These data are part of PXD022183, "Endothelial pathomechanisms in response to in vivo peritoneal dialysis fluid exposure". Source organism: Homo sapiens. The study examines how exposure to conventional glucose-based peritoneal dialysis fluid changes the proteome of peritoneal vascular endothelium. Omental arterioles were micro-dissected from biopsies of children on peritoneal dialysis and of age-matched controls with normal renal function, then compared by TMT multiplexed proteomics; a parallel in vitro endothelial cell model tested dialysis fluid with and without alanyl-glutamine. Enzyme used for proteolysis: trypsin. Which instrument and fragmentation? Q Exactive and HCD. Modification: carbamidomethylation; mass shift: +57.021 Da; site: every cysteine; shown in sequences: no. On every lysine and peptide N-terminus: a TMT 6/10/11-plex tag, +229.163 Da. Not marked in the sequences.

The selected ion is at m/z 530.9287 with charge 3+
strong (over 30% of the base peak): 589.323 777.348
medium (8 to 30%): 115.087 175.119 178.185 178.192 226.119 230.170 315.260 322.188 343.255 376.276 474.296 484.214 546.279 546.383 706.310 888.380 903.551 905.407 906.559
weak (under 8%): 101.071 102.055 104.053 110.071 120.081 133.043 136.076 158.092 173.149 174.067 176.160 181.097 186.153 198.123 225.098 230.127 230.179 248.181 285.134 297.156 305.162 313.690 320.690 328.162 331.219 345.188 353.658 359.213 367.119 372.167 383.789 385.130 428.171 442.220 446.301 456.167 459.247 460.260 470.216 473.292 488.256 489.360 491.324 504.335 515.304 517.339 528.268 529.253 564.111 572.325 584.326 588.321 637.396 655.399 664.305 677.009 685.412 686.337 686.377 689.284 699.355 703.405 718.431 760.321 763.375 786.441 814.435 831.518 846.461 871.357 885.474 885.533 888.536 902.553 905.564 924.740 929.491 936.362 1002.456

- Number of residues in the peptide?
  11 residues long.

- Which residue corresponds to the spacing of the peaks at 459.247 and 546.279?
  The interval measures 87.032 and matches serine (S), residue mass 87.032.

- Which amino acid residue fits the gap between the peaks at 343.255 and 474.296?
  The peaks are 131.041 apart, matching methionine (M) with residue mass 131.040.

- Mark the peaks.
  175.119 [y1], 322.188 [y2], 459.247 [y3], 230.127 [y3^2], 546.279 [y4], 706.310 [y5], 353.658 [y5^2], 777.348 [y6], 905.407 [y7], 1002.456 [y8], 343.255 [b1], 474.296 [b2], 589.323 [b3], 686.377 [b4], 814.435 [b5], 885.474 [b6], 158.092 [y1-NH3], 305.162 [y2-NH3], 442.220 [y3-NH3], 528.268 [y4-H2O], 529.253 [y4-NH3], 689.284 [y5-NH3], 760.321 [y6-NH3], 888.380 [y7-NH3], 315.260 [a1], 446.301 [a2], 786.441 [a5], 198.123 [int(PQ-CO)], 225.098 [int(SH)], 226.119 [int(PQ)], 285.134 [int(HF)], 297.156 [int(PQA)], 367.119 [int(CSH-H2O)], 372.167 [int(SHF)], 385.130 [int(CSH)], 456.167 [int(ACSH)], 101.071 [imm. Q], 104.053 [imm. M], 110.071 [imm. H], 120.081 [imm. F], 133.043 [imm. C(cam)], 230.170 [intact tag]

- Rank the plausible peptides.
  LMDPQACSHFR, almost certain

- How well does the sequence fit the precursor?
  Theory gives m/z 530.9288; the error is then -0.2 ppm.

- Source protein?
  Chymase (CMA1, P23946), residues 169 to 179.